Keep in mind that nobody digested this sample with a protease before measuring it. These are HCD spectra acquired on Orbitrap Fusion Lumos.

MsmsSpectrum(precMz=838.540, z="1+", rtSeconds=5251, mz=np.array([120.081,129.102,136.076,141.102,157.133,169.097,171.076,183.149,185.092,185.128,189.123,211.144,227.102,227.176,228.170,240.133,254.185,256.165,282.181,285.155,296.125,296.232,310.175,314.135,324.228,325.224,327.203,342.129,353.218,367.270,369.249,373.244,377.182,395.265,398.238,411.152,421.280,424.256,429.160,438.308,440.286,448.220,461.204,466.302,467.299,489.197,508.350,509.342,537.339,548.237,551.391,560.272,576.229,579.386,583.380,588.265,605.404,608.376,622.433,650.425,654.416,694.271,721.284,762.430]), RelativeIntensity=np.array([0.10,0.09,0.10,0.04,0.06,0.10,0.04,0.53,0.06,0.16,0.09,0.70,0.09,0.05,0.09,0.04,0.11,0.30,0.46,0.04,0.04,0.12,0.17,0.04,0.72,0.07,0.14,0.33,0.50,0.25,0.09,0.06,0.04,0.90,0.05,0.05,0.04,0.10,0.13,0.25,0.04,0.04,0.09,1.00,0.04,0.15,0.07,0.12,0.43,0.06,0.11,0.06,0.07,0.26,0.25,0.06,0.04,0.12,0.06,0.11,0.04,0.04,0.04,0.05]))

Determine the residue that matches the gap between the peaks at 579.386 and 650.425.
A residue mass of 71.037, that of alanine (A), matches the observed gap of 71.039.

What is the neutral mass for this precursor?
Computed: 837.533 Da. Method: (m/z − 1.00728) × 1.

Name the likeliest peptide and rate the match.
{"AIAPIIAAV": "confident"}

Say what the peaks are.
157.133 a2 | 185.128 b2 | 189.123 y2 | 228.170 a3 | 256.165 b3 | 282.181 internal IAP | 324.228 internal PII | 325.224 a4 | 353.218 b4 | 369.249 internal IIAA | 373.244 y4 | 395.265 internal IAPI | 438.308 a5 | 466.302 b5 | 551.391 a6 | 579.386 b6 | 583.380 y6 | 650.425 b7 | 654.416 y7

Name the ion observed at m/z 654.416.
For m/z 654.416, the assignment is y7: the last 7 residues (APIIAAV), charge 1+.